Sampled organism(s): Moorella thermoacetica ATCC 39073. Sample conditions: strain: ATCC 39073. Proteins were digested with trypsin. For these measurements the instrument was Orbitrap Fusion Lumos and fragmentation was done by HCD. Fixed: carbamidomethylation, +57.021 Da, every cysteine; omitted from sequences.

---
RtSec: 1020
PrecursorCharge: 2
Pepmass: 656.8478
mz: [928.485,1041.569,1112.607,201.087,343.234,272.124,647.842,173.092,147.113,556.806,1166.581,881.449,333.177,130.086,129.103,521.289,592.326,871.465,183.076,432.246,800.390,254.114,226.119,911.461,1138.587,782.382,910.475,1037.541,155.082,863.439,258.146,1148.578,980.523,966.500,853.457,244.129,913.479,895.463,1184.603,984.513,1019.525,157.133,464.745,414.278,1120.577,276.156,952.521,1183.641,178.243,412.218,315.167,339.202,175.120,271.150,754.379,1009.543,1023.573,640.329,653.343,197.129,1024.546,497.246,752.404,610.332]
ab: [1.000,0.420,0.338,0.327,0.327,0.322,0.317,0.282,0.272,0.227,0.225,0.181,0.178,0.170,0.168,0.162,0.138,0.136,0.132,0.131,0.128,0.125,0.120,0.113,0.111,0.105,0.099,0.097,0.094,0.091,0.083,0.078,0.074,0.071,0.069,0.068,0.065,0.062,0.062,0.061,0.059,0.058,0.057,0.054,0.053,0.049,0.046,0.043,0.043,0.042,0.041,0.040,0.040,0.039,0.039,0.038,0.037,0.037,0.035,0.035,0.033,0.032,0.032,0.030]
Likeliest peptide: EAALGGRPEVGEK
Confidence: 99%
Mods: none | Molecular formula: C55H93N17O20 | Theoretical neutral mass: 1311.6783 Da | Error: +2.1 ppm | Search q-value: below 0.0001 | Observed mass: 1311.681 Da | Order not fixed by the main ion series: G6-P8
Explained peaks: 129.10 -> y1-H2O, 130.09 -> y1-NH3, 147.11 -> y1, 173.09 -> a2, 183.08 -> b2-H2O, 201.09 -> b2, 244.13 -> a3, 254.11 -> b3-H2O, 258.15 -> y2-H2O, 271.15 -> int(GGR), 272.12 -> b3, 276.16 -> y2, 315.17 -> y3-H2O, 333.18 -> y3, 432.25 -> y4, 464.75 -> y9²⁺, 521.29 -> y10²⁺, 556.81 -> y11²⁺, 592.33 -> y12²⁺, 640.33 -> y6-H2O, 647.84 -> prec-H2O²⁺, 752.40 -> b8, 853.46 -> y8-H2O, 863.44 -> b9-H2O, 871.47 -> y8, 881.45 -> b9, 910.48 -> y9-H2O, 911.46 -> y9-NH3, 928.49 -> y9, 952.52 -> a10, 980.52 -> b10, 1009.54 -> a11, 1019.53 -> b11-H2O, 1024.55 -> y10-NH3, 1037.54 -> b11, 1041.57 -> y10, 1112.61 -> y11, 1138.59 -> a12, 1148.58 -> b12-H2O, 1166.58 -> b12, 1183.64 -> y12